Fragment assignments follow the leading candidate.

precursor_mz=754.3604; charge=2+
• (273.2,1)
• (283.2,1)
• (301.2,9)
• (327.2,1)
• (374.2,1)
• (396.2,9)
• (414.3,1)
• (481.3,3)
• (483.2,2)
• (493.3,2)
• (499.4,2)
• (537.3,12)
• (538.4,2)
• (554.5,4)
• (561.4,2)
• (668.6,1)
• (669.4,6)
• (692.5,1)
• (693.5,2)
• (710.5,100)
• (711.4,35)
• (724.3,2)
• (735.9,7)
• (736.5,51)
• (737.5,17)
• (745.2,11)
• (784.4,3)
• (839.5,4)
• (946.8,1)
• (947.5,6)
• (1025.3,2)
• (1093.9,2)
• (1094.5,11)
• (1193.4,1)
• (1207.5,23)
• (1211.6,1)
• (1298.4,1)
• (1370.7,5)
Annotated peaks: y(5) at 483.2, y(7) at 669.4, y(8) at 784.4, y(9) at 947.5, y(10) at 1094.5, y(11) at 1207.5, y(12) at 1370.7, b(2) at 301.2, b(5) at 724.3, b(6) at 839.5, b(8) at 1025.3, b(10) at 1211.6, a(2) at 273.2, y(4) or b(3)-H2O at 396.2, precursor-H2O++ at 745.2
Match: HYLFYDGESVSGK[Label:13C(6)]
Match confidence: 0.99
Elemental formula: C63[13C]6H96N16O22
Theoretical neutral mass: 1506.7086 Da
Share of listed intensity explained: 27%
Bond coverage: 8 of 12
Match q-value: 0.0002
Species: Mus musculus
Neutral mass: 1506.706 Da
Residues whose order the peaks leave open: G7-E8, S9-V10, S11-K13

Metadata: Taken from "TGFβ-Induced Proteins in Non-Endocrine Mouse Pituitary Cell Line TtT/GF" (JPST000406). Organism(s): Mus musculus. The sample: strain: TtT/GF; material: cultured cells; silac mix: vehicle (light) and TGFβ (heavy); fraction: fraction 7. Protein digestion was performed with trypsin. The instrument in this experiment was LTQ Orbitrap. The fragment scans are low resolution (about ±0.5 m/z).